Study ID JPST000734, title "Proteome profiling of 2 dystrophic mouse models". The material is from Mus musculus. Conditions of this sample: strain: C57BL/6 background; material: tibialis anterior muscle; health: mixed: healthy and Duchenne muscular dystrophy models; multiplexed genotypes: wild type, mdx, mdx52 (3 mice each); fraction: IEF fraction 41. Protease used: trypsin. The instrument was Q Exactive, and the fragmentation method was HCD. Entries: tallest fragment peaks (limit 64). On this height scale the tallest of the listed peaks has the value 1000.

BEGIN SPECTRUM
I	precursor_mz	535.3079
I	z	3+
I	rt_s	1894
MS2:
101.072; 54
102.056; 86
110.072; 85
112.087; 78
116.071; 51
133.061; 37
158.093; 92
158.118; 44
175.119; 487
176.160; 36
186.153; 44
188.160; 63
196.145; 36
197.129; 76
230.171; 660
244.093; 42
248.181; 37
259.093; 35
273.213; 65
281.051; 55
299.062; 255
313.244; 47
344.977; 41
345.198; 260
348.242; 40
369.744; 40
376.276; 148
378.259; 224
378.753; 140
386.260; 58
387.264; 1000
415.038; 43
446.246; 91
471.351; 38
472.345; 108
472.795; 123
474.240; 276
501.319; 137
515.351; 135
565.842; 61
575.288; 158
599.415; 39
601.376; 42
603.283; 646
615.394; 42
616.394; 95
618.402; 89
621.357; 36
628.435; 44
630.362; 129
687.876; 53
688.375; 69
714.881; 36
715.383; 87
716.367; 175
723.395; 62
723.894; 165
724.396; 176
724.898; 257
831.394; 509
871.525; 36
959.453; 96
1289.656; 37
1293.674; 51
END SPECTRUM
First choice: [TMT6plex]-DEEIDQLK[TMT6plex]R, 99%
Modifications: a TMT 6/10/11-plex tag on the N-terminus and a TMT 6/10/11-plex tag on K8; Chemical formula: C63[13C]8H120N16[15N]2O23; Error: +2.2 ppm; Bond coverage: 7 of 8; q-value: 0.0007
Fragment assignments: y1 at 175.119 | y4^2+ at 387.264 | y6^2+ at 501.319 | y7^2+ at 565.842 | y8^2+ at 630.362 | b1 at 345.198 | b2 at 474.240 | b3 at 603.283 | b4 at 716.367 | b5 at 831.394 | b6 at 959.453 | y1-NH3 at 158.093 | y2-NH3 at 515.351 | y3-NH3 at 628.435 | y4-NH3^2+ at 378.753 | y5-NH3 at 871.525 | y8-H2O^2+ at 621.357 | a2 at 446.246 | a3 at 575.288 | a4 at 688.375 | internal-DQ at 244.093 | internal-EE at 259.093 | internal-LK[TMT6plex] at 471.351 | Imm-Q at 101.072 | Imm-E at 102.056 | Imm-R-NH3 at 112.087 | cleaved tag at 230.171